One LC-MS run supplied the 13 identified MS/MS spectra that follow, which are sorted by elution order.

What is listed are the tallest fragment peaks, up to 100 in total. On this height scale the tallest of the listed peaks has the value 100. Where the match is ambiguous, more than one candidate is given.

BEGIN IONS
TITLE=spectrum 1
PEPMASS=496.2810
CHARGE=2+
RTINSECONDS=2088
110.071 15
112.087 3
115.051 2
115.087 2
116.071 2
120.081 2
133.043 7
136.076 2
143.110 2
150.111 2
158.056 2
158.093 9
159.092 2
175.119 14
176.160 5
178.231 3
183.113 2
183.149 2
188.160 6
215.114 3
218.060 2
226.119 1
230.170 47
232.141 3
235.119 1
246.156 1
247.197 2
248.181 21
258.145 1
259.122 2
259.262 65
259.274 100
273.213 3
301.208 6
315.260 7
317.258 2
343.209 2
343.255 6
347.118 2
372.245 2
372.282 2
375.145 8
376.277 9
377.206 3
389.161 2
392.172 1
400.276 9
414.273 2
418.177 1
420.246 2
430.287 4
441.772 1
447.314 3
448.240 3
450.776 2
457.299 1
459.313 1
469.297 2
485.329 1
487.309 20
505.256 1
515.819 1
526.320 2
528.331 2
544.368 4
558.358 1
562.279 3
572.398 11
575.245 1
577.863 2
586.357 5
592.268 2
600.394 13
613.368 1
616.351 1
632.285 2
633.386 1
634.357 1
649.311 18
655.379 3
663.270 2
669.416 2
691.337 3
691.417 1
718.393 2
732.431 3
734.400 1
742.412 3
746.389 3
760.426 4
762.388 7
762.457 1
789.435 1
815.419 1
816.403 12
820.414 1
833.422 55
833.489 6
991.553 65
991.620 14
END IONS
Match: [TMT6plex]-ISGLC[Carbamidomethyl]GR
Estimated confidence: confident, 99%
Alternatives: none
Modifications: a TMT 6/10/11-plex tag on the N-terminus and carbamidomethylation on C5; Matched intensity: 36%; Cleavages seen: 6 of 6; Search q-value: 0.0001; Protein match: Stage 0 sporulation protein YaaT (yaaT, P37541); Residues whose order the peaks leave open: none
Labelled peaks: 112.087: R-NH3 immonium | 133.043: C(cam) immonium | 158.093: y1-NH3 | 175.119: y1 | 215.114: y2-NH3 | 230.170: tag ion | 232.141: y2 | 315.260: a1 | 343.255: b1 | 375.145: y3-NH3 | 392.172: y3 | 430.287: b2 | 459.313: a3 | 469.297: b3-H2O | 487.309: b3 | 505.256: y4 | 562.279: y5 | 572.398: a4 | 600.394: b4 | 632.285: y6-NH3 | 649.311: y6 | 732.431: a5 | 742.412: b5-H2O | 760.426: b5 | 991.553: prec

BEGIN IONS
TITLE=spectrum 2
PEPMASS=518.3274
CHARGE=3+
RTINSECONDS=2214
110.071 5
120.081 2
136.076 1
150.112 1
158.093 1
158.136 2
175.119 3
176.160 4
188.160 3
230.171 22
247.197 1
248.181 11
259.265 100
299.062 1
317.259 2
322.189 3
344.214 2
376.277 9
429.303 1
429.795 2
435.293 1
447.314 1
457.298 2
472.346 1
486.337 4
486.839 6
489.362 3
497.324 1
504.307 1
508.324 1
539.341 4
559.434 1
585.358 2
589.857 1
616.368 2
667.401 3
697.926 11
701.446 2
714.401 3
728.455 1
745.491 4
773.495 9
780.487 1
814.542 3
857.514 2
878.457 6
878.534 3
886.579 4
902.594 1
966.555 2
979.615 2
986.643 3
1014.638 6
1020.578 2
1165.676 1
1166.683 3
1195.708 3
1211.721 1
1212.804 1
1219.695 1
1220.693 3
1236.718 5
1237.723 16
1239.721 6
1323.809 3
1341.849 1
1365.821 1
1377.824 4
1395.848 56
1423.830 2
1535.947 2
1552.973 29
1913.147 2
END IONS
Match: [TMT6plex]-K[TMT6plex]GELQYK[TMT6plex]
Estimated confidence: fairly confident, 90%
Alternatives: none
Modifications: a TMT 6/10/11-plex tag on the N-terminus, a TMT 6/10/11-plex tag on K1 and a TMT 6/10/11-plex tag on K7; Matched intensity: 23%; Cleavages seen: 5 of 6; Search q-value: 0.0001; Protein match: UPF0702 transmembrane protein YetF (yetF, O31533); Residues whose order the peaks leave open: G2-E3
Labelled peaks: 136.076: Y immonium | 230.171: tag ion | 376.277: y1 | 539.341: y2 | 559.434: a1 | 667.401: y3 | 773.495: b3 | 780.487: y4 | 886.579: b4 | 966.555: y6 | 986.643: a5 | 1014.638: b5 | 1552.973: prec

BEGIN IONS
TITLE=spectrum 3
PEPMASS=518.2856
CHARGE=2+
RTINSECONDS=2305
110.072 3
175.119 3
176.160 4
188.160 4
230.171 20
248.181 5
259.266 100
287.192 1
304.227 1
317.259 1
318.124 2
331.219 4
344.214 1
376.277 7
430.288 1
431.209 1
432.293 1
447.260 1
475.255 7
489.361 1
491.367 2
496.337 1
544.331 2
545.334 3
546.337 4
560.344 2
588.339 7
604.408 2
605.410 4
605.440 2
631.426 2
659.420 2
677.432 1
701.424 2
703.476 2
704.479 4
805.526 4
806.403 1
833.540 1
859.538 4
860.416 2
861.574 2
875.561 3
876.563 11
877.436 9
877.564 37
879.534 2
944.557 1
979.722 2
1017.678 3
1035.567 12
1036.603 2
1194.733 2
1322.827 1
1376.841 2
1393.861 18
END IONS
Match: [TMT6plex]-GGMILC[Carbamidomethyl]R
Estimated confidence: fairly confident, 90%
Alternatives: none
Modifications: a TMT 6/10/11-plex tag on the N-terminus and carbamidomethylation on C6; Matched intensity: 18%; Cleavages seen: 6 of 6; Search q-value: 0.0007; Protein match: Serine hydroxymethyltransferase (glyA, P39148); Residues whose order the peaks leave open: none
Labelled peaks: 175.119: y1 | 230.171: tag ion | 287.192: b1 | 318.124: y2-NH3 | 344.214: b2 | 431.209: y3-NH3 | 447.260: a3 | 475.255: b3 | 560.344: a4 | 588.339: b4 | 701.424: b5 | 1035.567: prec

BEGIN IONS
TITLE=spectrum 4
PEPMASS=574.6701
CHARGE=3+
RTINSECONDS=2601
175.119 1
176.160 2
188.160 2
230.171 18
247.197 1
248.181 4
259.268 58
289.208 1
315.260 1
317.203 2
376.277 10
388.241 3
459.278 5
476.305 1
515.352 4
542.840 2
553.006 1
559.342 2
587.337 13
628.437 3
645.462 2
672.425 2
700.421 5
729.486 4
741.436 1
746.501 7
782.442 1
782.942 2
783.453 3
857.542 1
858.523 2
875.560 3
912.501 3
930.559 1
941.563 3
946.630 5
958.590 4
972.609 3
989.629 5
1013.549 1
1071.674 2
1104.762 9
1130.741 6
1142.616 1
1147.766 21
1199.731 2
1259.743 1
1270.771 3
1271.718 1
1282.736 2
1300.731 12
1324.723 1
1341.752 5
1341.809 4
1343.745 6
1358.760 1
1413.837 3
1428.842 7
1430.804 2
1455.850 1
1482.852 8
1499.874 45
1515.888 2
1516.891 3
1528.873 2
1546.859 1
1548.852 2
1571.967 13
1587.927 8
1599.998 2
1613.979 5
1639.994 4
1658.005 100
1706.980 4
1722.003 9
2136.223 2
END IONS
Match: [TMT6plex]-SAAQLM[Oxidation]ETIRK[TMT6plex]
Estimated confidence: fairly confident, 90%
Alternatives: none
Modifications: a TMT 6/10/11-plex tag on the N-terminus, oxidation on M6 and a TMT 6/10/11-plex tag on K11; Matched intensity: 23%; Cleavages seen: 8 of 10; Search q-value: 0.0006; Protein match: Dihydroxy-acid dehydratase (ilvD, P51785); Residues whose order the peaks leave open: E7-T8, I9-R10
Labelled peaks: 230.171: tag ion | 289.208: a1 | 317.203: b1 | 376.277: y1 | 388.241: b2 | 459.278: b3 | 515.352: y2-NH3 | 559.342: a4 | 587.337: b4 | 628.437: y3-NH3 | 645.462: y3 | 672.425: a5 | 700.421: b5 | 729.486: y4-NH3 | 783.453: b6-CH4SO | 857.542: y5-H2O | 858.523: y5-NH3 | 875.560: y5 | 912.501: b7-CH4SO | 958.590: y6-CH4SO | 1013.549: b8-CH4SO | 1071.674: y7-CH4SO | 1199.731: y8-CH4SO | 1270.771: y9-CH4SO | 1282.736: b10-CH4SO | 1341.809: y10-CH4SO | 1722.003: prec

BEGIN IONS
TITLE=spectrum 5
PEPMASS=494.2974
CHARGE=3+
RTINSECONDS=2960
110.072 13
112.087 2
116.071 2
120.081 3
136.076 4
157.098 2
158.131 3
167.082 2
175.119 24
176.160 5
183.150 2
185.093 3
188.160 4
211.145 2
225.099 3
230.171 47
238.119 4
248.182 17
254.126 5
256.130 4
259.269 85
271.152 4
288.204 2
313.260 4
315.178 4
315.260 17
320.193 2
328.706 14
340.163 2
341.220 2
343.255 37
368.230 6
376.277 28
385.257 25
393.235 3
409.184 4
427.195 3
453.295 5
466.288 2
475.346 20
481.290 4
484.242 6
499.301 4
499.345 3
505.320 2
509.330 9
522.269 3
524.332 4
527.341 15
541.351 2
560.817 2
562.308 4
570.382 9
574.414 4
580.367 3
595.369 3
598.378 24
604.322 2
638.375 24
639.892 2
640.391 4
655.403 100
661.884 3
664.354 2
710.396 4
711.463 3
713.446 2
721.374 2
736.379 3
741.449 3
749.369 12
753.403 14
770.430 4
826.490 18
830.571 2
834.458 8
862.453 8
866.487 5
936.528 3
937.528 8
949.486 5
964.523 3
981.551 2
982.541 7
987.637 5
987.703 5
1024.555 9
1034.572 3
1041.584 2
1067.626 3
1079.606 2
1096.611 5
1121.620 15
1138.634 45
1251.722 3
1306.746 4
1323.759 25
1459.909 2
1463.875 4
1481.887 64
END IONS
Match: [TMT6plex]-LPSALDNRPLR
Estimated confidence: confident, 99%
Alternatives: none
Modifications: a TMT 6/10/11-plex tag on the N-terminus; Matched intensity: 53%; Cleavages seen: 9 of 10; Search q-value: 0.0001; Protein match: UvrABC system protein B (uvrB, P37954); Residues whose order the peaks leave open: N7-R8
Labelled peaks: 112.087: R-NH3 immonium | 157.098: internal PS-CO | 167.082: internal PS-H2O | 175.119: y1 | 183.150: internal PL-CO | 185.093: internal PS | 211.145: internal PL | 230.171: tag ion | 238.119: internal PSA-H2O | 256.130: internal PSA | 271.152: internal NR | 288.204: y2 | 315.260: a1 | 343.255: b1 | 368.230: y3-NH3 | 385.257: y3 | 481.290: internal NRPL | 484.242: internal PSALD | 499.345: a3 | 509.330: b3-H2O | 524.332: y4-NH3 | 527.341: b3 | 560.817: y10-H2O(2+) | 570.382: a4 | 580.367: b4-H2O | 598.378: b4 | 638.375: y5-NH3 | 655.403: y5 | 711.463: b5 | 753.403: y6-NH3 | 770.430: y6 | 826.490: b6 | 866.487: y7-NH3 | 937.528: y8-NH3 | 1024.555: y9-NH3 | 1041.584: y9 | 1079.606: b8-NH3 | 1121.620: y10-NH3 | 1138.634: y10

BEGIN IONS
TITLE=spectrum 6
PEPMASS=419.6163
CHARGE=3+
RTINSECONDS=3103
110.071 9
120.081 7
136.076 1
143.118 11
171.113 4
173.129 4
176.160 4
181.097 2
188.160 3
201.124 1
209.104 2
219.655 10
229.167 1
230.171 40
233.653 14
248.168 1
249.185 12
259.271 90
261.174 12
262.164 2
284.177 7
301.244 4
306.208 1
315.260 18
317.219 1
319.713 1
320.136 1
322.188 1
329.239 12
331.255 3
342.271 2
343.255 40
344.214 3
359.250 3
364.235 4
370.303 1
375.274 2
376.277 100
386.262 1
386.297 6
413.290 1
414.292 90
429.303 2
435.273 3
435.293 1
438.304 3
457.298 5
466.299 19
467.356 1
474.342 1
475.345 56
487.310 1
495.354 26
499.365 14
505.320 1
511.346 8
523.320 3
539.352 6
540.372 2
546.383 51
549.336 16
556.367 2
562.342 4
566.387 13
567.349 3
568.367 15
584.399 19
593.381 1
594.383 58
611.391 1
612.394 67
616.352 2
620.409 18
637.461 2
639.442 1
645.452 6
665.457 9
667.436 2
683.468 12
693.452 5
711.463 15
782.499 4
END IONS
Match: [TMT6plex]-IAPTVAVK[TMT6plex]
Estimated confidence: confident, 99%
Alternatives: none
Modifications: a TMT 6/10/11-plex tag on the N-terminus and a TMT 6/10/11-plex tag on K8; Matched intensity: 61%; Cleavages seen: 7 of 7; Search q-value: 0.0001; Protein match: Iron(3+)-hydroxamate-binding protein FhuD (fhuD, P37580); Residues whose order the peaks leave open: none
Labelled peaks: 143.118: internal VA-CO | 171.113: internal VA | 173.129: internal TV-CO | 201.124: internal TV | 230.171: tag ion | 315.260: a1 | 343.255: b1 | 359.250: y1-NH3 | 376.277: y1 | 386.297: a2 | 414.292: b2 | 475.345: y2 | 511.346: b3 | 546.383: y3 | 584.399: a4 | 594.383: b4-H2O | 612.394: b4 | 645.452: y4 | 683.468: a5 | 693.452: b5-H2O | 711.463: b5 | 782.499: b6

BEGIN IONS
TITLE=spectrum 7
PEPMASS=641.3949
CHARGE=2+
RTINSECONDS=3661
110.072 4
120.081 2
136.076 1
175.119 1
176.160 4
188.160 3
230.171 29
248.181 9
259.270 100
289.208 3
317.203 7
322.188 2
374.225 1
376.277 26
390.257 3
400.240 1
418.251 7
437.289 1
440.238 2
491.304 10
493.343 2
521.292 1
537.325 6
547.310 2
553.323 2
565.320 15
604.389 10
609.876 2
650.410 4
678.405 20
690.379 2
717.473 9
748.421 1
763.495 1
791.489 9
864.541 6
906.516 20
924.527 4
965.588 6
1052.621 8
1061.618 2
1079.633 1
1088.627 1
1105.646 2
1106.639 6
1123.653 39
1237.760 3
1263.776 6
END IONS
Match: [TMT6plex]-STFLIDK[TMT6plex]
Estimated confidence: confident, 99%
Alternatives: none
Modifications: a TMT 6/10/11-plex tag on the N-terminus and a TMT 6/10/11-plex tag on K7; Matched intensity: 49%; Cleavages seen: 6 of 6; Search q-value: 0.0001; Protein match: Peroxiredoxin Bcp (ygaF, Q796Y8); Residues whose order the peaks leave open: none
Labelled peaks: 120.081: F immonium | 230.171: tag ion | 289.208: a1 | 317.203: b1 | 376.277: y1 | 390.257: a2 | 400.240: b2-H2O | 418.251: b2 | 491.304: y2 | 537.325: a3 | 547.310: b3-H2O | 565.320: b3 | 604.389: y3 | 650.410: a4 | 678.405: b4 | 717.473: y4 | 763.495: a5 | 791.489: b5 | 864.541: y5 | 906.516: b6 | 965.588: y6

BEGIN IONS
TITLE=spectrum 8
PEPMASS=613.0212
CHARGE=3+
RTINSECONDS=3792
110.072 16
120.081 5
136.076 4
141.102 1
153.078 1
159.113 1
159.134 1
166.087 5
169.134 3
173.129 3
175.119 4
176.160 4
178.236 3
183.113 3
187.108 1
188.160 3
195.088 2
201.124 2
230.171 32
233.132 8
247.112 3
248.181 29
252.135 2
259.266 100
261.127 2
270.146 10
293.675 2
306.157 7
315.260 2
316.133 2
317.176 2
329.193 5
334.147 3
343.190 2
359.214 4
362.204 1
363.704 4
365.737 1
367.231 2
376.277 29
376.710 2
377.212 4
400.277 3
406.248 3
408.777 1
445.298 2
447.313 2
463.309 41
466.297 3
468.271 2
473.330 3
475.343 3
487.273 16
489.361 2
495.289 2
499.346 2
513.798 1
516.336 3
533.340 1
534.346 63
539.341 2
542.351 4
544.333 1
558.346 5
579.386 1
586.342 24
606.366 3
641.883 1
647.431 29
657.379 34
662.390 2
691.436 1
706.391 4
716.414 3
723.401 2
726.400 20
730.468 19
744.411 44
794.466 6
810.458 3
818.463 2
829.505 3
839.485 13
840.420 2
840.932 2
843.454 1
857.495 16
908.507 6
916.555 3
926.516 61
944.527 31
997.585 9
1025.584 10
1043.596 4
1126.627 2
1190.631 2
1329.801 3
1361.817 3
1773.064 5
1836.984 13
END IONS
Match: [TMT6plex]-EQVASLSVM[Oxidation]IASK[TMT6plex]
Estimated confidence: confident, 99%
Alternatives: none
Modifications: a TMT 6/10/11-plex tag on the N-terminus, oxidation on M9 and a TMT 6/10/11-plex tag on K13; Matched intensity: 62%; Cleavages seen: 12 of 12; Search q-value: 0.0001; Protein match: ATP synthase subunit b (atpF, P37814); Residues whose order the peaks leave open: none
Labelled peaks: 159.113: internal SV-CO | 173.129: internal SL-CO | 183.113: internal SL-H2O | 187.108: internal SV | 201.124: internal SL | 230.171: tag ion | 233.132: internal M[Oxidation]I-CO | 247.112: internal VM[Oxidation] | 261.127: internal M[Oxidation]I | 316.133: internal SVM[Oxidation]-H2O | 334.147: internal SVM[Oxidation] | 359.214: b1 | 376.277: y1 | 445.298: y2-H2O | 463.309: y2 | 487.273: b2 | 516.336: y3-H2O | 534.346: y3 | 558.346: a3 | 586.342: b3 | 647.431: y4 | 657.379: b4 | 716.414: a5 | 726.400: b5-H2O | 730.468: y5-CH4SO | 744.411: b5 | 794.466: y5 | 829.505: a6 | 839.485: b6-H2O | 857.495: b6 | 926.516: b7-H2O | 944.527: b7 | 1025.584: b8-H2O | 1043.596: b8 | 1126.627: b9-CH4SO | 1190.631: b9

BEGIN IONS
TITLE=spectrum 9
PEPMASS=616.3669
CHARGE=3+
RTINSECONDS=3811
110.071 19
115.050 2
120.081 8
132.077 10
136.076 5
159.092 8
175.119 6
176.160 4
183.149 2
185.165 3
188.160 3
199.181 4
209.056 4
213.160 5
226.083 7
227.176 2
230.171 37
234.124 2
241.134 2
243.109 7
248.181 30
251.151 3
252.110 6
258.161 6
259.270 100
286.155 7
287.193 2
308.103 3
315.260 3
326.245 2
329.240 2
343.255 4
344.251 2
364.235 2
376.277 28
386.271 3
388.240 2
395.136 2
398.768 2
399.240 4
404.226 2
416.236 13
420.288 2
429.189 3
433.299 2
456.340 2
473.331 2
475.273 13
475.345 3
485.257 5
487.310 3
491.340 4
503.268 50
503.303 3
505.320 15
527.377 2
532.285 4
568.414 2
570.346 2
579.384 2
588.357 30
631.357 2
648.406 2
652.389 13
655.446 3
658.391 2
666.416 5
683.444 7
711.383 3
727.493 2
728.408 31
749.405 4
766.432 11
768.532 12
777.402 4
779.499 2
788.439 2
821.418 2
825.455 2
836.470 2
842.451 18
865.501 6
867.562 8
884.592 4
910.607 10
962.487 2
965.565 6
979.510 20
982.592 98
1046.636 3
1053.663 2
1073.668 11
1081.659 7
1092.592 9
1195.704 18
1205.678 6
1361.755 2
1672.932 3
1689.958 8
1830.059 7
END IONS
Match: [TMT6plex]-RPISIADVNFEK[TMT6plex]
Estimated confidence: confident, 99%
Alternatives: none
Modifications: a TMT 6/10/11-plex tag on the N-terminus and a TMT 6/10/11-plex tag on K12; Matched intensity: 33%; Cleavages seen: 9 of 11; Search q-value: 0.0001; Protein match: Dihydroorotate dehydrogenase B (NAD(+)), electron transfer subunit (pyrK, P25983); Residues whose order the peaks leave open: P2-S4
Labelled peaks: 120.081: F immonium | 230.171: tag ion | 376.277: y1 | 386.271: b1 | 398.768: b5(2+) | 487.310: y2-H2O | 505.320: y2 | 568.414: a3 | 579.384: b3-NH3 | 652.389: y3 | 655.446: a4 | 666.416: b4-NH3 | 683.444: b4 | 749.405: y4-NH3 | 766.432: y4 | 779.499: b5-NH3 | 865.501: y5 | 867.562: b6 | 965.565: b7-NH3 | 982.592: b7 | 1053.663: a8 | 1081.659: b8 | 1195.704: b9

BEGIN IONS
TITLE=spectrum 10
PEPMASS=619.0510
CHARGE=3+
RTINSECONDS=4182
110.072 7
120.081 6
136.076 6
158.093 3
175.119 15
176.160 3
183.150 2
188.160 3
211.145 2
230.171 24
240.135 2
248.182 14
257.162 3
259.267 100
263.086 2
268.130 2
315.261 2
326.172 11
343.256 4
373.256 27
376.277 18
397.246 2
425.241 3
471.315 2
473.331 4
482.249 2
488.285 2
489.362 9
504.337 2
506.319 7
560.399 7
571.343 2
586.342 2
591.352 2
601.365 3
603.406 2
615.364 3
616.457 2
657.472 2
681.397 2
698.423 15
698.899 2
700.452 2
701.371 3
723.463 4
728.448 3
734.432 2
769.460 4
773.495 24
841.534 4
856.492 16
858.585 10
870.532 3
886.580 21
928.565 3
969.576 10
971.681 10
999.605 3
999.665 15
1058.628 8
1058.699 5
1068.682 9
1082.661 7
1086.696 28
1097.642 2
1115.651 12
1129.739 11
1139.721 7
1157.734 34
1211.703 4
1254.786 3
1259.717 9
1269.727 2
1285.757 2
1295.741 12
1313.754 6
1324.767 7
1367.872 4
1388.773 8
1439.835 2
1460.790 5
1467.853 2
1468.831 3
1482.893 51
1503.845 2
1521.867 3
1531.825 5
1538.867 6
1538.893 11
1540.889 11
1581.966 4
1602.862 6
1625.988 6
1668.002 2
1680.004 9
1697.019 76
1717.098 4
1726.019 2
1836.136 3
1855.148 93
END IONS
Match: [TMT6plex]-GK[TMT6plex]ELLSAPLDVVR
Estimated confidence: confident, 99%
Alternatives: none
Modifications: a TMT 6/10/11-plex tag on the N-terminus and a TMT 6/10/11-plex tag on K2; Matched intensity: 49%; Cleavages seen: 11 of 12; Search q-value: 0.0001; Protein match: Putative monooxygenase YcnE (ycnE, P94425); Residues whose order the peaks leave open: G1-K2
Labelled peaks: 158.093: y1-NH3 | 175.119: y1 | 230.171: tag ion | 257.162: y2-NH3 | 326.172: internal PLD | 373.256: y3 | 425.241: internal PLDV | 488.285: y4 | 601.365: y5 | 616.457: a2 | 681.397: y6-NH3 | 698.423: y6 | 769.460: y7 | 773.495: b3 | 856.492: y8 | 858.585: a4 | 886.580: b4 | 969.576: y9 | 999.665: b5 | 1058.699: a6 | 1068.682: b6-H2O | 1082.661: y10 | 1086.696: b6 | 1129.739: a7 | 1139.721: b7-H2O | 1157.734: b7 | 1211.703: y11 | 1254.786: b8 | 1367.872: b9 | 1482.893: b10 | 1581.966: b11 | 1855.148: prec
Apparently also in the isolation window: [TMT6plex]-GAIDDK[TMT6plex]GPTM[Oxidation]AAFYALK[TMT6plex] (4+, m/z 618.85): 376.277: y1 | 471.315: b3 | 489.362: y2 | 560.399: y3 | 586.342: b4 | 701.371: b5 | 723.463: y4 | 870.532: y5 | 1058.628: b6 | 1115.651: b7 | 1313.754: b9 | 1460.790: b10 | 1531.825: b11 | 1602.862: b12

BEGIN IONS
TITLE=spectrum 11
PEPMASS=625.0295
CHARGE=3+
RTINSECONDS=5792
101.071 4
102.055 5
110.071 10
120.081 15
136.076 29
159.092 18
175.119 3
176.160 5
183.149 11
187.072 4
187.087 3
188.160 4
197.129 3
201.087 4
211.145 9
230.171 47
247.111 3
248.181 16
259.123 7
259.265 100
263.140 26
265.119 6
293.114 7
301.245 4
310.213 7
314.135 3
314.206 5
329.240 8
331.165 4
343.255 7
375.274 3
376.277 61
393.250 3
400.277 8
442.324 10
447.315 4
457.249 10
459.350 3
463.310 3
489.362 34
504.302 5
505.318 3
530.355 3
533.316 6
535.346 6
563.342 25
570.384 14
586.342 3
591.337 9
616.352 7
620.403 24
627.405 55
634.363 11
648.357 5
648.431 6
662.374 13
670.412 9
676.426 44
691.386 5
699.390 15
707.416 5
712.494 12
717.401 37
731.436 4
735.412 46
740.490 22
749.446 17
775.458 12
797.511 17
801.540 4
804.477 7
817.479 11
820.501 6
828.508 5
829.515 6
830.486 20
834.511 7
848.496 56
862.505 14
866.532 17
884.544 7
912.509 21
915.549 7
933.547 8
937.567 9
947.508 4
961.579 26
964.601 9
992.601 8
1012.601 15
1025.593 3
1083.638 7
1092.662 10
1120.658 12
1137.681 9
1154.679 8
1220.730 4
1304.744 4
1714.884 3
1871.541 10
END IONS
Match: [TMT6plex]-TTTTTLIYEMLK[TMT6plex]
Estimated confidence: confident, 99%
Alternatives: none
Modifications: a TMT 6/10/11-plex tag on the N-terminus and a TMT 6/10/11-plex tag on K12; Matched intensity: 38%; Cleavages seen: 9 of 11; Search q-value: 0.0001; Protein match: UDP-N-acetylmuramoylalanine--D-glutamate ligase (murD, Q03522); Residues whose order the peaks leave open: T1-T3
Labelled peaks: 102.055: E immonium | 136.076: Y immonium | 230.171: tag ion | 376.277: y1 | 489.362: y2 | 505.318: a3 | 533.316: b3 | 616.352: b4-H2O | 620.403: y3 | 634.363: b4 | 662.374: y9-NH3(2+) | 707.416: a5 | 717.401: b5-H2O | 731.436: y4-H2O | 735.412: b5 | 749.446: y4 | 820.501: a6 | 830.486: b6-H2O | 848.496: b6 | 912.509: y5 | 961.579: b7 | 1025.593: y6 | 1120.658: y7-H2O

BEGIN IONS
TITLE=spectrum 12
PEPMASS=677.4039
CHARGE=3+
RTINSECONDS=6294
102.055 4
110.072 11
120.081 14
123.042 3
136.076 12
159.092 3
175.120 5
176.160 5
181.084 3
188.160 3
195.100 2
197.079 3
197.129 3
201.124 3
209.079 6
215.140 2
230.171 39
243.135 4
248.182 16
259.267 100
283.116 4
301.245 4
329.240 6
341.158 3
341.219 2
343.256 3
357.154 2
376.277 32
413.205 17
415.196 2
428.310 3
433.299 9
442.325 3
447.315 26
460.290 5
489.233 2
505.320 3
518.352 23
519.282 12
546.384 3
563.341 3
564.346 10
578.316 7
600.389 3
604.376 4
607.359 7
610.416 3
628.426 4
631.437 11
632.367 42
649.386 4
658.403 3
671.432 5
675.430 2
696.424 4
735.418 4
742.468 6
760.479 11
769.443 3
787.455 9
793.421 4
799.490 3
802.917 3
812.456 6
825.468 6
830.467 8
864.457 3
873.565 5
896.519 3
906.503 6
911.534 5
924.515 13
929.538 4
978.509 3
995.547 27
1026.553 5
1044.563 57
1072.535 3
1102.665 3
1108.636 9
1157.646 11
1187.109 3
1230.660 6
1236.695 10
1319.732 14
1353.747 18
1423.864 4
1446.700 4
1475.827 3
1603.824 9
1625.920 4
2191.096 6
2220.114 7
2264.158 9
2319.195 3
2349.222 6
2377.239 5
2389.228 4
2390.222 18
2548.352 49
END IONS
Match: [TMT6plex]-TGMLPTVDIIELAAK[TMT6plex]
Estimated confidence: confident, 99%
Alternatives: none
Modifications: a TMT 6/10/11-plex tag on the N-terminus and a TMT 6/10/11-plex tag on K15; Matched intensity: 36%; Cleavages seen: 11 of 14; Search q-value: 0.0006; Protein match: Pyridoxine kinase (pdxK, P39610); Residues whose order the peaks leave open: T1-M3, P5-T6
Labelled peaks: 102.055: E immonium | 230.171: tag ion | 376.277: y1 | 413.205: internal PTVD | 447.315: y2 | 518.352: y3 | 519.282: b3 | 604.376: a4 | 631.437: y4 | 632.367: b4 | 742.468: y5-H2O | 760.479: y5 | 812.456: b6-H2O | 830.467: b6 | 873.565: y6 | 911.534: b7-H2O | 929.538: b7 | 1026.553: b8-H2O | 1044.563: b8 | 1157.646: b9

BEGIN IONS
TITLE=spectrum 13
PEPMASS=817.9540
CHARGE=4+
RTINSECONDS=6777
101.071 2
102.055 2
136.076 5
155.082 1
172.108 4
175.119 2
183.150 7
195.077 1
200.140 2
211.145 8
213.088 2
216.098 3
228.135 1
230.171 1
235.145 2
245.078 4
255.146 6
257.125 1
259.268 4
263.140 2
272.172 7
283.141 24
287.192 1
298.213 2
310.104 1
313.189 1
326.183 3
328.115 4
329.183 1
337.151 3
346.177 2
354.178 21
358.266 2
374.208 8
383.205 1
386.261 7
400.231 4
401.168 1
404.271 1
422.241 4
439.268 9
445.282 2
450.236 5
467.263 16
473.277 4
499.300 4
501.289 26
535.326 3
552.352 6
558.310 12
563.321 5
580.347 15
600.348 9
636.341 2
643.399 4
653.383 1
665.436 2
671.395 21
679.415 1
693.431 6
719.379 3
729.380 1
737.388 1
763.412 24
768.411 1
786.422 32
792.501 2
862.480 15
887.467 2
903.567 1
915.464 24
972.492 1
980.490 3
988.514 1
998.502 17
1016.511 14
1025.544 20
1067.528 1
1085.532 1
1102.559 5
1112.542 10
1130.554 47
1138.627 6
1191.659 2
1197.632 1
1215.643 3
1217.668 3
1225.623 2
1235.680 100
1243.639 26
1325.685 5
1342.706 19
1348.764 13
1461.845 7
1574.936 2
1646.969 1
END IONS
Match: [TMT6plex]-GVNGLDETNIVPGQALLIPLYVYTVQPR
Estimated confidence: fairly confident, 90%
Alternatives: none
Modifications: a TMT 6/10/11-plex tag on the N-terminus; Matched intensity: 50%; Cleavages seen: 15 of 27; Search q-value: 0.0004; Protein match: Putative sporulation-specific glycosylase YdhD (ydhD, O05495); Residues whose order the peaks leave open: N3-A15
Labelled peaks: 101.071: Q immonium | 102.055: E immonium | 136.076: Y immonium | 175.119: y1 | 230.171: tag ion | 255.146: y2-NH3 | 257.125: internal GQA | 272.172: y2 | 283.141: internal PGQ | 287.192: b1 | 298.213: internal ALL | 313.189: internal QAL | 329.183: internal TNI | 354.178: internal PGQA | 358.266: a2 | 374.208: internal PLY | 383.205: y3-NH3 | 386.261: b2 | 400.231: y3 | 467.263: internal PGQAL | 473.277: internal PLYV | 499.300: y4 | 580.347: internal PGQALL | 600.348: y5 | 636.341: internal PLYVY | 653.383: b5-NH3 | 737.388: internal PLYVYT | 763.412: y6 | 768.411: b6-NH3 | 862.480: y7 | 998.502: b8-NH3 | 1025.544: y8 | 1112.542: b9-NH3 | 1138.627: y9 | 1217.668: y10-H2O | 1225.623: b10-NH3 | 1235.680: y10 | 1348.764: y11 | 1461.845: y12 | 1574.936: y13

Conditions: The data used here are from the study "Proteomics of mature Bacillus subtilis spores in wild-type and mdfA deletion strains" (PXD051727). Biological source: Bacillus subtilis PY79. Sample details: strain: PY79; material: mature spores; extract: high pH reversed-phase peptide fraction; fraction: 6. The digest was prepared with trypsin. Which instrument? Orbitrap Fusion.